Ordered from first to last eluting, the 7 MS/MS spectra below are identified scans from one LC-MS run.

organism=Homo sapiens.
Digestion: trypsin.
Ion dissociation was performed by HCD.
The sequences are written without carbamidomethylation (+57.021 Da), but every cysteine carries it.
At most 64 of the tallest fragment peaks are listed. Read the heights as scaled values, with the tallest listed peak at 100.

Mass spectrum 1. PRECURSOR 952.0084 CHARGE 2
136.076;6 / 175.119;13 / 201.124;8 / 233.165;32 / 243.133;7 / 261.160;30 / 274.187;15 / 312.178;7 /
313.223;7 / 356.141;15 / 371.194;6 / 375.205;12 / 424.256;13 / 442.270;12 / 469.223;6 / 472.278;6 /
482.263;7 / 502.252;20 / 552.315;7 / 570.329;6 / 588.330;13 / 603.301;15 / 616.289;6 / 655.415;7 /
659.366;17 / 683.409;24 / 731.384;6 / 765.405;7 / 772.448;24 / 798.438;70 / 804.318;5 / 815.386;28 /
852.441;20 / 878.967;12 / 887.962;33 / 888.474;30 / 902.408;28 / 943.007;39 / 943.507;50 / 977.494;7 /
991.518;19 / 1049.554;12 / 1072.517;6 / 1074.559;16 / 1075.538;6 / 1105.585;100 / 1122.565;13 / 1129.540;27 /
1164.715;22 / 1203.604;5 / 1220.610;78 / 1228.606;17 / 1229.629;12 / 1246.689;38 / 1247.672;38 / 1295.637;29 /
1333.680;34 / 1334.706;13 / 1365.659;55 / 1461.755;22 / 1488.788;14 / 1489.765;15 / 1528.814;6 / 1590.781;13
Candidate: KALEQLN[Deamidated]GFELAGRPMK (very strong)
Mods: deamidation on N7
Molecular formula: C84H139N23O25S
Protein: RNA-binding protein 39 (RBM39, Q14498)
Protein positions: 306-322
Measured neutral mass: 1902.002 Da
Fragment assignments:
136.076;6 n/a / 175.119;13 n/a / 201.124;8 n/a / 233.165;32 n/a / 243.133;7 int. LE / 261.160;30 n/a / 274.187;15 n/a / 312.178;7 n/a /
313.223;7 b3 / 356.141;15 n/a / 371.194;6 int. LEQ / 375.205;12 y3 / 424.256;13 b4-18 / 442.270;12 b4 / 469.223;6 n/a / 472.278;6 n/a /
482.263;7 n/a / 502.252;20 n/a / 552.315;7 b5-18 / 570.329;6 b5 / 588.330;13 y5 / 603.301;15 n/a / 616.289;6 n/a / 655.415;7 a6 /
659.366;17 y6 / 683.409;24 b6 / 731.384;6 y13^2+ / 765.405;7 n/a / 772.448;24 y7 / 798.438;70 b7 / 804.318;5 n/a / 815.386;28 n/a /
852.441;20 y15^2+ / 878.967;12 b16^2+ / 887.962;33 y16^2+ / 888.474;30 n/a / 902.408;28 n/a / 943.007;39 prec-18^2+ / 943.507;50 prec-17^2+ / 977.494;7 n/a /
991.518;19 n/a / 1049.554;12 n/a / 1072.517;6 n/a / 1074.559;16 n/a / 1075.538;6 n/a / 1105.585;100 y10 / 1122.565;13 n/a / 1129.540;27 n/a /
1164.715;22 n/a / 1203.604;5 y11-17 / 1220.610;78 y11 / 1228.606;17 n/a / 1229.629;12 n/a / 1246.689;38 n/a / 1247.672;38 n/a / 1295.637;29 n/a /
1333.680;34 y12 / 1334.706;13 n/a / 1365.659;55 n/a / 1461.755;22 y13 / 1488.788;14 n/a / 1489.765;15 n/a / 1528.814;6 b14 / 1590.781;13 y14

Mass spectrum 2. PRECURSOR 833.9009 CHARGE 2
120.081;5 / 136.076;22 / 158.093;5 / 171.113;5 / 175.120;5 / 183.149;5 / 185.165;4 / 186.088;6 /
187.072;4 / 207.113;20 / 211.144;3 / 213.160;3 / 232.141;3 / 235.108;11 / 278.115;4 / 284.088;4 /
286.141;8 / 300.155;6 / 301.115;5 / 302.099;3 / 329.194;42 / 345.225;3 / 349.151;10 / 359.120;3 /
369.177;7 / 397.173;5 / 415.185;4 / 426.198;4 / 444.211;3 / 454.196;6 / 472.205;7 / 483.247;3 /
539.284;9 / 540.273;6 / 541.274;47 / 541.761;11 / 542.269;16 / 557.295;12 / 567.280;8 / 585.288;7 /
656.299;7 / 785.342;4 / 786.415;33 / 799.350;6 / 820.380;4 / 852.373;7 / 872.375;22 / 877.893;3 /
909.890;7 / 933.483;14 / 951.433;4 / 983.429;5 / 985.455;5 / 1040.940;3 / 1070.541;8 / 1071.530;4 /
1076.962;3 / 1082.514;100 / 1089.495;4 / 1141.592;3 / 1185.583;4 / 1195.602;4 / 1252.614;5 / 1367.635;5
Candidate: LGEN[Deamidated]GLPISEDPDGPR (very strong)
Mods: deamidation on N4
Molecular formula: C70H111N19O28
Protein: POZ-, AT hook-, and zinc finger-containing protein 1 (PATZ1, Q9HBE1)
Protein positions: 331-346
Measured neutral mass: 1665.787 Da
Fragment assignments:
120.081;5 n/a / 136.076;22 n/a / 158.093;5 y1-17 / 171.113;5 b2 / 175.120;5 y1 / 183.149;5 int. LP-28 / 185.165;4 n/a / 186.088;6 n/a /
187.072;4 int. GE / 207.113;20 n/a / 211.144;3 int. LP / 213.160;3 n/a / 232.141;3 n/a / 235.108;11 n/a / 278.115;4 n/a / 284.088;4 int. GEN[Deamidated]-18 /
286.141;8 int. N[Deamidated]GL / 300.155;6 b3 / 301.115;5 n/a / 302.099;3 int. GEN[Deamidated] / 329.194;42 y3 / 345.225;3 n/a / 349.151;10 n/a / 359.120;3 int. GEN[Deamidated]G /
369.177;7 n/a / 397.173;5 b4-18 / 415.185;4 b4 / 426.198;4 n/a / 444.211;3 a5 / 454.196;6 b5-18 / 472.205;7 b5 / 483.247;3 n/a /
539.284;9 n/a / 540.273;6 n/a / 541.274;47 y5 / 541.761;11 y10^2+ / 542.269;16 n/a / 557.295;12 a6 / 567.280;8 b6-18 / 585.288;7 b6 /
656.299;7 y6 / 785.342;4 y7 / 786.415;33 n/a / 799.350;6 n/a / 820.380;4 n/a / 852.373;7 n/a / 872.375;22 y8 / 877.893;3 n/a /
909.890;7 n/a / 933.483;14 n/a / 951.433;4 n/a / 983.429;5 n/a / 985.455;5 y9 / 1040.940;3 n/a / 1070.541;8 n/a / 1071.530;4 n/a /
1076.962;3 n/a / 1082.514;100 y10 / 1089.495;4 n/a / 1141.592;3 n/a / 1185.583;4 n/a / 1195.602;4 y11 / 1252.614;5 y12 / 1367.635;5 y13
Likely co-fragmented peptide: AYNADFDGDEM[Oxidation]NAHFPQSELGR (3+), giving 232.141 y2 | 235.108 b2 | 345.225 y3 | 349.151 b3 | 786.415 y7 | 933.483 y8 | 1070.541 y9

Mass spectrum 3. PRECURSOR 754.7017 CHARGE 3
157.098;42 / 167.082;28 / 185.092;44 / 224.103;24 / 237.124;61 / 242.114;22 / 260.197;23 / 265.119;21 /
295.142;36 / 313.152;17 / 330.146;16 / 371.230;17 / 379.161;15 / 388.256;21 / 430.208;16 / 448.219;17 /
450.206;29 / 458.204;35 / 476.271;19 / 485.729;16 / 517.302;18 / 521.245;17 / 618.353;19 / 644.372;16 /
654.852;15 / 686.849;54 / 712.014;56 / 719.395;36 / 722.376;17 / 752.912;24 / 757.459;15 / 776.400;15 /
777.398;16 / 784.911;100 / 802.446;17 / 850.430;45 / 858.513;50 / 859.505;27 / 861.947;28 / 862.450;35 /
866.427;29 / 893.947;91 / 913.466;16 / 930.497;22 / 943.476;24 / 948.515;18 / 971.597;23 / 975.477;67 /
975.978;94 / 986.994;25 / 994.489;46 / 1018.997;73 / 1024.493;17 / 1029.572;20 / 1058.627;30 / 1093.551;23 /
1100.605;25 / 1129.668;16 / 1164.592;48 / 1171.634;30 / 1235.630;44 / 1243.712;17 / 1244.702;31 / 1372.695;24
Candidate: AGPSYSMPVHAAVQM[Oxidation]TTEQLK (very strong)
Mods: oxidation on M15
Molecular formula: C97H156N26O32S2
Protein: Helicase-like transcription factor (HLTF, Q14527)
Protein positions: 191-211
Measured neutral mass: 2261.083 Da
Fragment assignments:
157.098;42 int. PS-28 / 167.082;28 int. PS-18 / 185.092;44 int. PS / 224.103;24 int. GPS-18 / 237.124;61 n/a / 242.114;22 int. GPS / 260.197;23 y2 / 265.119;21 n/a /
295.142;36 b4-18 / 313.152;17 b4 / 330.146;16 n/a / 371.230;17 y3-17 / 379.161;15 n/a / 388.256;21 y3 / 430.208;16 n/a / 448.219;17 n/a /
450.206;29 n/a / 458.204;35 b5-18 / 476.271;19 n/a / 485.729;16 n/a / 517.302;18 y4 / 521.245;17 n/a / 618.353;19 n/a / 644.372;16 n/a /
654.852;15 y12-64^2+ / 686.849;54 y12^2+ / 712.014;56 y19^3+ / 719.395;36 y6 / 722.376;17 n/a / 752.912;24 y14-64^2+ / 757.459;15 n/a / 776.400;15 y14-17^2+ /
777.398;16 n/a / 784.911;100 y14^2+ / 802.446;17 n/a / 850.430;45 y15^2+ / 858.513;50 n/a / 859.505;27 n/a / 861.947;28 y16-64^2+ / 862.450;35 y16-64^2+ isotope /
866.427;29 y7 / 893.947;91 y16^2+ / 913.466;16 n/a / 930.497;22 n/a / 943.476;24 y17-64^2+ / 948.515;18 n/a / 971.597;23 n/a / 975.477;67 y17^2+ /
975.978;94 y17^2+ isotope / 986.994;25 y18-64^2+ / 994.489;46 y8 / 1018.997;73 y18^2+ / 1024.493;17 n/a / 1029.572;20 n/a / 1058.627;30 n/a / 1093.551;23 y9 /
1100.605;25 n/a / 1129.668;16 n/a / 1164.592;48 y10 / 1171.634;30 y11-64 / 1235.630;44 y11 / 1243.712;17 n/a / 1244.702;31 n/a / 1372.695;24 y12

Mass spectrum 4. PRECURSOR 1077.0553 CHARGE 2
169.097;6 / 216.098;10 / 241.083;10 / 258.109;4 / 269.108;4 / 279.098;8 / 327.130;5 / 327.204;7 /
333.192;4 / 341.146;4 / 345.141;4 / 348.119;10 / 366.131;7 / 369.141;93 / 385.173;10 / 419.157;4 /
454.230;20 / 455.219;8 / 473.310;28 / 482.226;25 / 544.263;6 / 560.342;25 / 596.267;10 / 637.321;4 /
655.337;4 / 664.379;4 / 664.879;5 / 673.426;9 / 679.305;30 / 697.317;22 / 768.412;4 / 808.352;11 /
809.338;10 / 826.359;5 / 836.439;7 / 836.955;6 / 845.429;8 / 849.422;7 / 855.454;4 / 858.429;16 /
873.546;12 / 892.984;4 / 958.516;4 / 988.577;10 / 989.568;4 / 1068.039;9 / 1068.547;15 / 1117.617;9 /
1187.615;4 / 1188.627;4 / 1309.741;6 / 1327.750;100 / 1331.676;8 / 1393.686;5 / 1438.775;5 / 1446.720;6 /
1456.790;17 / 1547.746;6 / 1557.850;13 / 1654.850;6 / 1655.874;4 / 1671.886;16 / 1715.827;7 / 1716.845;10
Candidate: [Gln->pyro-Glu]-QEQINTEPLEDTVLSPTKK (very strong)
Mods: cyclisation to pyroglutamate on the N-terminus
Molecular formula: C93H153N23O35
Protein: DNA-directed RNA polymerase I subunit RPA34 (POLR1G, O15446)
Protein positions: 271-289
Measured neutral mass: 2152.096 Da
Fragment assignments:
169.097;6 n/a / 216.098;10 int. NT / 241.083;10 b2 / 258.109;4 int. EQ / 269.108;4 n/a / 279.098;8 n/a / 327.130;5 int. NTE-18 / 327.204;7 int. PTK /
333.192;4 n/a / 341.146;4 a3 / 345.141;4 int. NTE / 348.119;10 n/a / 366.131;7 n/a / 369.141;93 b3 / 385.173;10 n/a / 419.157;4 n/a /
454.230;20 a4 / 455.219;8 n/a / 473.310;28 y4 / 482.226;25 b4 / 544.263;6 n/a / 560.342;25 y5 / 596.267;10 b5 / 637.321;4 n/a /
655.337;4 n/a / 664.379;4 y12^2+ / 664.879;5 y12^2+ isotope / 673.426;9 y6 / 679.305;30 b6-18 / 697.317;22 b6 / 768.412;4 n/a / 808.352;11 b7-18 /
809.338;10 b7-17 / 826.359;5 b7 / 836.439;7 y15^2+ / 836.955;6 n/a / 845.429;8 n/a / 849.422;7 n/a / 855.454;4 n/a / 858.429;16 n/a /
873.546;12 y8 / 892.984;4 y16^2+ / 958.516;4 n/a / 988.577;10 y9 / 989.568;4 n/a / 1068.039;9 prec-18^2+ / 1068.547;15 prec-17^2+ / 1117.617;9 y10 /
1187.615;4 n/a / 1188.627;4 n/a / 1309.741;6 y12-18 / 1327.750;100 y12 / 1331.676;8 n/a / 1393.686;5 n/a / 1438.775;5 y13-18 / 1446.720;6 n/a /
1456.790;17 y13 / 1547.746;6 n/a / 1557.850;13 y14 / 1654.850;6 y15-17 / 1655.874;4 n/a / 1671.886;16 y15 / 1715.827;7 n/a / 1716.845;10 n/a

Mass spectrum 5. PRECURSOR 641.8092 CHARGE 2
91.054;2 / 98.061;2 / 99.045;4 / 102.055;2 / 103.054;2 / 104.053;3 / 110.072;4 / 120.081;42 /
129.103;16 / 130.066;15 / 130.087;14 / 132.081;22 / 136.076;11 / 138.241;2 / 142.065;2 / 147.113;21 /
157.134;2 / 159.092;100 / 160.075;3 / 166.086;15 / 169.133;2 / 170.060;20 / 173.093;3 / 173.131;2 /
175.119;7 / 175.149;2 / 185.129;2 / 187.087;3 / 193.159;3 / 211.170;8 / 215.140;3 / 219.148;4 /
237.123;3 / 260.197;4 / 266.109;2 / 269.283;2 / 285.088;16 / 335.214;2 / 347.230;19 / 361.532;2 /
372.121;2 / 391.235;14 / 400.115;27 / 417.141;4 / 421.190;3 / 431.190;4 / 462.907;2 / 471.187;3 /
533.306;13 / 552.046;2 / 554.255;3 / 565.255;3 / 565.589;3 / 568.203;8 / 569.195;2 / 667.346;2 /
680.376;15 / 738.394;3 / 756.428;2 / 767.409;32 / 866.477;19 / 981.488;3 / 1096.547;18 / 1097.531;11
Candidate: WN[Deamidated]DVSFWSIK (very strong)
Mods: deamidation on N2
Molecular formula: C62H83N13O17
Protein: Midasin (MDN1, Q9NU22)
Protein positions: 3951-3960
Measured neutral mass: 1281.604 Da
Fragment assignments:
91.054;2 n/a / 98.061;2 n/a / 99.045;4 n/a / 102.055;2 n/a / 103.054;2 n/a / 104.053;3 n/a / 110.072;4 n/a / 120.081;42 immonium F /
129.103;16 y1-18 / 130.066;15 n/a / 130.087;14 y1-17 / 132.081;22 n/a / 136.076;11 n/a / 138.241;2 n/a / 142.065;2 n/a / 147.113;21 y1 /
157.134;2 n/a / 159.092;100 immonium W / 160.075;3 n/a / 166.086;15 n/a / 169.133;2 n/a / 170.060;20 n/a / 173.093;3 n/a / 173.131;2 n/a /
175.119;7 n/a / 175.149;2 n/a / 185.129;2 n/a / 187.087;3 n/a / 193.159;3 n/a / 211.170;8 n/a / 215.140;3 n/a / 219.148;4 n/a /
237.123;3 n/a / 260.197;4 y2 / 266.109;2 n/a / 269.283;2 n/a / 285.088;16 b2-17 / 335.214;2 n/a / 347.230;19 y3 / 361.532;2 n/a /
372.121;2 n/a / 391.235;14 n/a / 400.115;27 b3-17 / 417.141;4 b3 / 421.190;3 int. SFW / 431.190;4 n/a / 462.907;2 n/a / 471.187;3 n/a /
533.306;13 y4 / 552.046;2 n/a / 554.255;3 n/a / 565.255;3 n/a / 565.589;3 n/a / 568.203;8 n/a / 569.195;2 n/a / 667.346;2 n/a /
680.376;15 y5 / 738.394;3 n/a / 756.428;2 n/a / 767.409;32 y6 / 866.477;19 y7 / 981.488;3 n/a / 1096.547;18 n/a / 1097.531;11 n/a

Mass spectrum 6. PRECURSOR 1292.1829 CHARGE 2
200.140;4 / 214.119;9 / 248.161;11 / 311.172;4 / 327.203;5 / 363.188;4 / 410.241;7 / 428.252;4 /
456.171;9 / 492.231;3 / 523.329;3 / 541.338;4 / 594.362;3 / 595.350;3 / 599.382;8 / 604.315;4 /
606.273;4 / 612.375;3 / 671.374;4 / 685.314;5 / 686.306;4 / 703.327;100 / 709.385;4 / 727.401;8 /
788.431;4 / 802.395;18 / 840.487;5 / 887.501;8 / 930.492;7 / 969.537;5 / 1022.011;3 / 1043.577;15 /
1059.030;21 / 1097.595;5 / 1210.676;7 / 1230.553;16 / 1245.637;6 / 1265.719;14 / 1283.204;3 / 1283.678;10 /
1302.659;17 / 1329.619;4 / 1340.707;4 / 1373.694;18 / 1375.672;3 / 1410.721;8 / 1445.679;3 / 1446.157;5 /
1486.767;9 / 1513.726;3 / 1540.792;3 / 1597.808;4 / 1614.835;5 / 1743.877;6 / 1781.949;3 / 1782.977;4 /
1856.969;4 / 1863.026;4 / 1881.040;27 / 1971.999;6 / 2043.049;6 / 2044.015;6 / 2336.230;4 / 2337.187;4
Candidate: VNLTLADLEQLAGSDLKVPNEDTK (very strong)
Mods: none
Molecular formula: C111H187N29O41
Protein: Nucleolar protein 8 (NOL8, Q76FK4)
Protein positions: 484-507
Measured neutral mass: 2582.351 Da
Fragment assignments:
200.140;4 n/a / 214.119;9 b2 / 248.161;11 y2 / 311.172;4 int. VPN / 327.203;5 b3 / 363.188;4 y3 / 410.241;7 b4-18 / 428.252;4 b4 /
456.171;9 int. PNED / 492.231;3 y4 / 523.329;3 b5-18 / 541.338;4 b5 / 594.362;3 b6-18 / 595.350;3 b6-17 / 599.382;8 n/a / 604.315;4 n/a /
606.273;4 y5 / 612.375;3 b6 / 671.374;4 n/a / 685.314;5 y6-18 / 686.306;4 y6-17 / 703.327;100 y6 / 709.385;4 b7-18 / 727.401;8 b7 /
788.431;4 n/a / 802.395;18 y7 / 840.487;5 b8 / 887.501;8 n/a / 930.492;7 y8 / 969.537;5 b9 / 1022.011;3 y19^2+ / 1043.577;15 y9 /
1059.030;21 n/a / 1097.595;5 b10 / 1210.676;7 b11 / 1230.553;16 n/a / 1245.637;6 y11 / 1265.719;14 n/a / 1283.204;3 n/a / 1283.678;10 prec-17^2+ /
1302.659;17 y12 / 1329.619;4 n/a / 1340.707;4 n/a / 1373.694;18 y13 / 1375.672;3 n/a / 1410.721;8 n/a / 1445.679;3 n/a / 1446.157;5 n/a /
1486.767;9 y14 / 1513.726;3 n/a / 1540.792;3 b15 / 1597.808;4 y15-17 / 1614.835;5 y15 / 1743.877;6 y16 / 1781.949;3 b17 / 1782.977;4 n/a /
1856.969;4 y17 / 1863.026;4 b18-18 / 1881.040;27 b18 / 1971.999;6 y18 / 2043.049;6 y19 / 2044.015;6 n/a / 2336.230;4 b22 / 2337.187;4 n/a

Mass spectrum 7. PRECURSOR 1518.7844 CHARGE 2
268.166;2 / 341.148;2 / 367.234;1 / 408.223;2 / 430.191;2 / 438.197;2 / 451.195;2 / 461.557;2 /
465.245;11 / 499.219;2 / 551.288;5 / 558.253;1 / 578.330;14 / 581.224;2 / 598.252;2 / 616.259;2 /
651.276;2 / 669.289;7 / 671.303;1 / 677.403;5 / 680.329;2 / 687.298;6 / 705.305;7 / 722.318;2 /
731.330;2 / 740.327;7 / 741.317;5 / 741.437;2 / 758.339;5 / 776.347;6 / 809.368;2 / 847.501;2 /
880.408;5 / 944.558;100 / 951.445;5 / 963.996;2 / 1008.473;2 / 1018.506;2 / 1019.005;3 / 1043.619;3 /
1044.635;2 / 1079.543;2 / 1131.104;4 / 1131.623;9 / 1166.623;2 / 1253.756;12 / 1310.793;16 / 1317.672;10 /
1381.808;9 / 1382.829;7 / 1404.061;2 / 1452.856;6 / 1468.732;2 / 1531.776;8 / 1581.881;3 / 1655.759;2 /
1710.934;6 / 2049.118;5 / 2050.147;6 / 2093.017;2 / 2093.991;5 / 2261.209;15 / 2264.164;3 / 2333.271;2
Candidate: STSASAEAAPDGPALEEAAGPLVPGLVLGGFGK (very strong)
Mods: none
Molecular formula: C134H214N34O46
Protein: ATP-dependent RNA helicase DDX51 (DDX51, Q8N8A6)
Protein positions: 136-168
Measured neutral mass: 3035.554 Da
Fragment assignments:
268.166;2 int. GPL / 341.148;2 n/a / 367.234;1 int. GPLV / 408.223;2 y4 / 430.191;2 n/a / 438.197;2 int. PDGPA / 451.195;2 n/a / 461.557;2 n/a /
465.245;11 y5 / 499.219;2 n/a / 551.288;5 n/a / 558.253;1 n/a / 578.330;14 y6 / 581.224;2 n/a / 598.252;2 n/a / 616.259;2 b7-18 /
651.276;2 n/a / 669.289;7 n/a / 671.303;1 n/a / 677.403;5 y7 / 680.329;2 n/a / 687.298;6 b8-18 / 705.305;7 b8 / 722.318;2 n/a /
731.330;2 n/a / 740.327;7 n/a / 741.317;5 n/a / 741.437;2 n/a / 758.339;5 b9-18 / 776.347;6 b9 / 809.368;2 n/a / 847.501;2 y9 /
880.408;5 n/a / 944.558;100 y10 / 951.445;5 n/a / 963.996;2 n/a / 1008.473;2 n/a / 1018.506;2 n/a / 1019.005;3 n/a / 1043.619;3 y11 /
1044.635;2 n/a / 1079.543;2 n/a / 1131.104;4 y24^2+ / 1131.623;9 n/a / 1166.623;2 y25^2+ / 1253.756;12 y13 / 1310.793;16 y14 / 1317.672;10 n/a /
1381.808;9 y15 / 1382.829;7 n/a / 1404.061;2 n/a / 1452.856;6 y16 / 1468.732;2 n/a / 1531.776;8 n/a / 1581.881;3 y17 / 1655.759;2 b18 /
1710.934;6 y18 / 2049.118;5 y22 / 2050.147;6 n/a / 2093.017;2 b23 / 2093.991;5 n/a / 2261.209;15 y24 / 2264.164;3 n/a / 2333.271;2 n/a